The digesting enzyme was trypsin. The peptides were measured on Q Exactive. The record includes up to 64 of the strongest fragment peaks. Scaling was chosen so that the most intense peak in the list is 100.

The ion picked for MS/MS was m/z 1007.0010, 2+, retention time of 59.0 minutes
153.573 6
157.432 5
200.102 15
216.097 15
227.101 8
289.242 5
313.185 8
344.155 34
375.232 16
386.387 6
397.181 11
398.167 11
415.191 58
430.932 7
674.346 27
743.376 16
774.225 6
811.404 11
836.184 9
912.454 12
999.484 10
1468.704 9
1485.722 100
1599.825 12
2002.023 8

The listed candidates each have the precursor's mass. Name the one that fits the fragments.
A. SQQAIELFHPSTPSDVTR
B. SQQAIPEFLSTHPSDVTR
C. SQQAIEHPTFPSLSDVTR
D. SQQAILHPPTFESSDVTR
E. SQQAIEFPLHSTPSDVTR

SQQAIPEFLSTHPSDVTR, labeled B.

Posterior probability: 99%
Ions assigned: [(375.232, "y3"), (674.346, "y6"), (811.404, "y7"), (912.454, "y8"), (999.484, "y9"), (1485.722, "y13"), (743.376, "y13²⁺"), (216.097, "b2"), (344.155, "b3"), (415.191, "b4"), (1468.704, "y13-NH3"), (397.181, "b4-H2O"), (398.167, "b4-NH3"), (200.102, "int(QA)"), (227.101, "int(PE)"), (313.185, "int(QAI)")]